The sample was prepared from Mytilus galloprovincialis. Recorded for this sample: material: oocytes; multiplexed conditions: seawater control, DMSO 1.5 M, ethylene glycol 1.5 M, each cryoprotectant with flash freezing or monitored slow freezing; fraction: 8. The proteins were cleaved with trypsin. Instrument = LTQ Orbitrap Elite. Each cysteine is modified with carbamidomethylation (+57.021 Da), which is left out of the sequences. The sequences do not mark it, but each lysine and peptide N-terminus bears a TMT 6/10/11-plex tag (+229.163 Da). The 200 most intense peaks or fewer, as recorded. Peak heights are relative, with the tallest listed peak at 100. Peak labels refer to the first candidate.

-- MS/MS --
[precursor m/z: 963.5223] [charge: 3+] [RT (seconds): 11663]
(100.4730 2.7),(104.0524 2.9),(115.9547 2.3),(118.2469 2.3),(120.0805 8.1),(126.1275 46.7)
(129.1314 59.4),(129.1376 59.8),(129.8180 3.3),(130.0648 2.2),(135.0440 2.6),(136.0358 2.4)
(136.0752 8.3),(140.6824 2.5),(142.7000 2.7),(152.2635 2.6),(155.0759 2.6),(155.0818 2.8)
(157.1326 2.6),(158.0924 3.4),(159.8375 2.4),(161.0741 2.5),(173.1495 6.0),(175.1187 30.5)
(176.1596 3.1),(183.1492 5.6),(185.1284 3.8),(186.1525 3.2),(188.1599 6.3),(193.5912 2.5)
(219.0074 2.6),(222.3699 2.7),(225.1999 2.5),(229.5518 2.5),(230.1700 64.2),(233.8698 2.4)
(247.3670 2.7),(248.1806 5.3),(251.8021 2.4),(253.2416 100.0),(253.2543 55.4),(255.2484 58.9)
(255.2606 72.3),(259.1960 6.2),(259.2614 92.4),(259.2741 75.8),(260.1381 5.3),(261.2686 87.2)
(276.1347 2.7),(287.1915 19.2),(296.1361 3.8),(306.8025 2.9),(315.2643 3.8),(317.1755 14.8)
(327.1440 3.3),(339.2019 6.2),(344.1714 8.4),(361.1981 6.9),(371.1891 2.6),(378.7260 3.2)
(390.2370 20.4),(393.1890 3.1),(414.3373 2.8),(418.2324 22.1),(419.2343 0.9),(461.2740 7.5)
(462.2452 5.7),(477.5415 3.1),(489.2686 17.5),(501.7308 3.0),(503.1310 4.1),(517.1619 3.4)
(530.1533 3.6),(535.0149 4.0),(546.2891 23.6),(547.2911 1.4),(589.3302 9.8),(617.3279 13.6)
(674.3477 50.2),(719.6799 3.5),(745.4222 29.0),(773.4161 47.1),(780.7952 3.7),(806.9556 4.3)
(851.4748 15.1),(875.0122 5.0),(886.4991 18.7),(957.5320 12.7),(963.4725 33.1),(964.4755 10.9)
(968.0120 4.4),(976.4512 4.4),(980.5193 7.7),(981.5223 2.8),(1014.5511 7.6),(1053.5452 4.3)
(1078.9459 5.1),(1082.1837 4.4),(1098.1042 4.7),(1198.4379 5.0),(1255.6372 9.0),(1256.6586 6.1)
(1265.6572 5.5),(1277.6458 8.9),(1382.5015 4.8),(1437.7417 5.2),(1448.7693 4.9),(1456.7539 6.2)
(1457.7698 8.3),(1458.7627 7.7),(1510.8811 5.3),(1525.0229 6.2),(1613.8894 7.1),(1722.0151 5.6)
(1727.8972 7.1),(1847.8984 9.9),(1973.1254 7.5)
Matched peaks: 175.12 -> y1 +R, 361.20 -> y2 +W, 462.25 -> y3 +T, 851.47 -> y6 +LYI, 980.52 -> y7 +E, 1255.64 -> y9 +FQ, 806.96 -> y10(2+) +K, 287.19 -> b1 +G, 418.23 -> b2 +M, 489.27 -> b3 +A, 546.29 -> b4 +G, 617.33 -> b5 +A, 674.35 -> b6 +G, 773.42 -> b7 +V, 886.50 -> b8 +L, 957.53 -> b9 +A, 1014.55 -> b10 +G, 158.09 -> y1-NH3, 344.17 -> y2-NH3, 259.20 -> a1, 390.24 -> a2, 461.27 -> a3, 589.33 -> a5, 745.42 -> a7, 276.13 -> int AGF, 371.19 -> int QEL, 104.05 -> imm. M, 120.08 -> imm. F, 136.08 -> imm. Y, 230.17 -> intact tag, 126.13 -> reporter ion, 129.13 -> reporter ion, 129.14 -> reporter ion, 419.23 -> b2 iso1, 547.29 -> b4 iso1, 981.52 -> y7 iso1
Candidates, best first:
1. GMAGAGVLAGFDKFQELYITWR [confident, 99%]
Theoretical neutral mass: 2887.5461 Da; Mass error: -0.3 ppm; Matched intensity: 42%; Bond coverage: 17 of 21; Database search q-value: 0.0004; Source protein: ADP/ATP translocase (MGAL_10B012675, A0A8B6GV47); Measured neutral mass: 2887.545 Da